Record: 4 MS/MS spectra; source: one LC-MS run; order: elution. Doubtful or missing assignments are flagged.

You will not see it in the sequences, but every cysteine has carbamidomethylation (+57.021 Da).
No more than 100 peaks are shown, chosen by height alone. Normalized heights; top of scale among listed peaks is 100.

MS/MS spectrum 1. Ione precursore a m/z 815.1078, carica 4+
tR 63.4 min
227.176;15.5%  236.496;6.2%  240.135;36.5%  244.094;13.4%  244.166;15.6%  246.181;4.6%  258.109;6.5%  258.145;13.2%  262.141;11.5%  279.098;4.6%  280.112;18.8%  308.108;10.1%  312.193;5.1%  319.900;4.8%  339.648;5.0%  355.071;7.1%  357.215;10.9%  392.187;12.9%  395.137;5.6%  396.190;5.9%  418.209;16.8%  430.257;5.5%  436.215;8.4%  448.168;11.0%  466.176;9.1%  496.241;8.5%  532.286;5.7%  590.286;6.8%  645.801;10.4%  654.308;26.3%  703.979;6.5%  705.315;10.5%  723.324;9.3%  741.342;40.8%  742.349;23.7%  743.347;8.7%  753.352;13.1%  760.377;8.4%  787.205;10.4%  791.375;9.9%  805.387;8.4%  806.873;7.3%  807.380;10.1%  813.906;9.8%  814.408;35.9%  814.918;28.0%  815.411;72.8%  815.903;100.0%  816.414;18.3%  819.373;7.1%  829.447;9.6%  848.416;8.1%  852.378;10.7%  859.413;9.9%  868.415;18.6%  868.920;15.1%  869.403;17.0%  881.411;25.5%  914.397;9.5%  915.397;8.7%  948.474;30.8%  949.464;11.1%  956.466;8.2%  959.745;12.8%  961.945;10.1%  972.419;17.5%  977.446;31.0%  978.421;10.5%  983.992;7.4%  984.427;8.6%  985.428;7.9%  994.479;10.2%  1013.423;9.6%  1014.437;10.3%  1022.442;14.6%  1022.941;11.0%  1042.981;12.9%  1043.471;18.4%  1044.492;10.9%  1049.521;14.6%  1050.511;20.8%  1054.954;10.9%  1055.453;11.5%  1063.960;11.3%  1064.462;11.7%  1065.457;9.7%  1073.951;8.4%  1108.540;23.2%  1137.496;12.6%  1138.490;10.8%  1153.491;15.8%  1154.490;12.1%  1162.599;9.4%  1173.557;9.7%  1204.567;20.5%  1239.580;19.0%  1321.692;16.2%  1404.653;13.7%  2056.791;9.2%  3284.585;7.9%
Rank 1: MTVAHM[Oxidation]WFDNQIHEADTTEDQSGTSFDK (prob. 30%); else M[Oxidation]TVAHMWFDNQIHEADTTEDQSGTSFDK (prob. 5%); else another sequence or form (prob. 65%)
Peak assignments (best match): 262.141 -> y2; 496.241 -> y4; 654.308 -> y6; 741.342 -> y7; 869.403 -> y8; 984.427 -> y9; 914.397 -> b15²⁺; 1022.442 -> b17²⁺; 1137.496 -> b19²⁺; 392.187 -> y3-NH3; 723.324 -> y7-H2O; 852.378 -> y8-NH3; 1013.423 -> b17-H2O²⁺; 1063.960 -> b18-H2O²⁺; 742.349 -> y7 M+1; 743.347 -> y7 M+2; 985.428 -> y9 M+1; 1022.941 -> b17²⁺ M+1; 1064.462 -> b18-H2O²⁺ M+1

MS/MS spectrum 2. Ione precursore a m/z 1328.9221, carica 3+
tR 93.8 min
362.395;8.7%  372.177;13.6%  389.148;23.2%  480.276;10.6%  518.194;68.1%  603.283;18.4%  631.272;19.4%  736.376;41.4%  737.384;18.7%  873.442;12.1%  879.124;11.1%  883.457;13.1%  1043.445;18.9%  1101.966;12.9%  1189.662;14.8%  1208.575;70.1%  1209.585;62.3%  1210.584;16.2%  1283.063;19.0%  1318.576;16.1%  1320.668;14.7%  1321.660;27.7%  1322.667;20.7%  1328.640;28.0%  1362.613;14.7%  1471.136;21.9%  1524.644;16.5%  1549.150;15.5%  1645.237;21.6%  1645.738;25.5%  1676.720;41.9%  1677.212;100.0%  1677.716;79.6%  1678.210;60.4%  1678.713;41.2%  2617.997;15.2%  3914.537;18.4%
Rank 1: CVEELPEWNFDGSSTFQSEGSNSN[Deamidated]MYLHPVAM[Oxidation]FR at M+2 (prob. 20%); else CVEELPEWNFDGSSTFQSEGSN[Deamidated]SNMYLHPVAM[Oxidation]FR at M+2 (prob. 15%); else CVEELPEWN[Deamidated]FDGSSTFQSEGSNSNMYLHPVAM[Oxidation]FR at M+2 (prob. 15%); else another sequence or form (prob. 50%)
Peak assignments (best match): 736.376 -> y6; 873.442 -> y7; 1676.720 -> y29²⁺; 389.148 -> b3; 518.194 -> b4; 631.272 -> b5; 1043.445 -> b8; 603.283 -> a5; 372.177 -> EEL internal; 737.384 -> y6 M+1; 1677.212 -> y29²⁺ M+1; 1677.716 -> y29²⁺ M+2; 1678.210 -> y29²⁺ M+3

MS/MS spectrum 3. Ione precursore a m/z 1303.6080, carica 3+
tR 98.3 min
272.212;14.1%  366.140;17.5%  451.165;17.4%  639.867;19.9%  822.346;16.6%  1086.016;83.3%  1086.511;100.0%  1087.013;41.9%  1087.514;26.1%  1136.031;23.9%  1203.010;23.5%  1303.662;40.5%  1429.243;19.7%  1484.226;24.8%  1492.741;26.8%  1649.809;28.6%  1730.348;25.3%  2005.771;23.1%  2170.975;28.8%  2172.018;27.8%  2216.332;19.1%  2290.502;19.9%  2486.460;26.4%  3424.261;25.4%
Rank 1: TM[Oxidation]MACGGSIQTSVN[Deamidated]ALVPDVLGHCQVFEETQIGGER (prob. 30%); else TM[Oxidation]MACGGSIQ[Deamidated]TSVNALVPDVLGHCQVFEETQIGGER (prob. 15%); else another sequence or form (prob. 55%)
Peak assignments (best match): 1086.016 -> y19²⁺; 1492.741 -> y27²⁺; 1649.809 -> y31²⁺; 451.165 -> b4; 1484.226 -> y27-NH3²⁺; 1086.511 -> y19²⁺ M+1; 1087.013 -> y19²⁺ M+2; 1087.514 -> y19²⁺ M+3

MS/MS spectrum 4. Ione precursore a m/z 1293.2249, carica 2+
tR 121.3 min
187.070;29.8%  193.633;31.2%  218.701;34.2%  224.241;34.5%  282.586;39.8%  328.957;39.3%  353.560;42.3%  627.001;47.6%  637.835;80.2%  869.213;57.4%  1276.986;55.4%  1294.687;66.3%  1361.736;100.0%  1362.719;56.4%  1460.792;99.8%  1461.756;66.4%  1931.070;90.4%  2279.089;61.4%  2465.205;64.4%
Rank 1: ADLGKIVLTNPVCTEVGEKIALSR at M+2 (prob. 60%); else another sequence or form (prob. 40%)
Peak assignments: 1362.719 -> y12; 1461.756 -> y13; 187.070 -> b2

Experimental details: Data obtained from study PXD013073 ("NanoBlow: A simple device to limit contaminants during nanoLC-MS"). The sample was obtained from Mus musculus. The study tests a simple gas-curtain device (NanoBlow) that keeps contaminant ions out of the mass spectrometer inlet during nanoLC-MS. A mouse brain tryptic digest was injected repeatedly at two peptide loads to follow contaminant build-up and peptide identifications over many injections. Sample details: material: brain tryptic digest; dose: 100 ng peptide injected. Proteolysis: trypsin. Instrument used: Q Exactive. Fragmentation used: HCD.